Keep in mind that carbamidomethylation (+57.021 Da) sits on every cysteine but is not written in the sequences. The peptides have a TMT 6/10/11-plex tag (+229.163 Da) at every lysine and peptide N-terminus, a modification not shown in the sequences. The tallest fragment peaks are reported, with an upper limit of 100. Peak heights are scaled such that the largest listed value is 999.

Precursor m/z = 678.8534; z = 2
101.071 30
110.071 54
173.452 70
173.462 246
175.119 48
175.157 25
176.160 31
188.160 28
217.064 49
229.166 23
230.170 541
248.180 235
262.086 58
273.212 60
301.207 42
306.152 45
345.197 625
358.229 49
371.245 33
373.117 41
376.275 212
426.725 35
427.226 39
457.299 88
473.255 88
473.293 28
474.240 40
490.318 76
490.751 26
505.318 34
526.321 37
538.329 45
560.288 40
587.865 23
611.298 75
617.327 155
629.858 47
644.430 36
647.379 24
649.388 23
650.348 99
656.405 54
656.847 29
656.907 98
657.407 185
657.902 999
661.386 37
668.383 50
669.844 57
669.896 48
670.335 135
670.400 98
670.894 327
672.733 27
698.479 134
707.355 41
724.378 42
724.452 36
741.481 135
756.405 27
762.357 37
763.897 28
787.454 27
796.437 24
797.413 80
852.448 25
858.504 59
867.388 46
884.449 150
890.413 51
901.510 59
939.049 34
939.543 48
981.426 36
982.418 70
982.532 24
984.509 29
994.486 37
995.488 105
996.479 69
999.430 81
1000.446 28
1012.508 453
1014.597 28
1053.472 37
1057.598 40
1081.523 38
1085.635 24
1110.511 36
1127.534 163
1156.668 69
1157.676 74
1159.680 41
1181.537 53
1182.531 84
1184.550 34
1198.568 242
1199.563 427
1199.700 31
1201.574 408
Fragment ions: 230.170 [whole tag], 345.197 [b1], 376.275 [y1], 505.318 [y2], 560.288 [b3], 668.383 [y3], 669.844 [parent-H2O++], 670.335 [parent-NH3++], 797.413 [y4], 981.426 [b6], 994.486 [y6-H2O], 995.488 [y6-NH3], 1012.508 [y6]
Shortlist: {"DNTEYEK": 0.95}
PTMs: only the fixed ones
Molecular formula: C53[13C]8H95N11[15N]2O21
Theoretical neutral mass: 1355.6975 Da
Explained intensity: 25%
Bonds covered: 5 of 6
Species: Homo sapiens

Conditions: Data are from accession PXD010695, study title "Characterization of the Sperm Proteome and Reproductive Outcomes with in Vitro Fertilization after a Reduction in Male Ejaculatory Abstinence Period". The sample material stems from Homo sapiens. Sample conditions: material: sperm from semen; clinical group: normal. Proteins were subjected to digestion with trypsin. Acquisition: HCD on Orbitrap Fusion.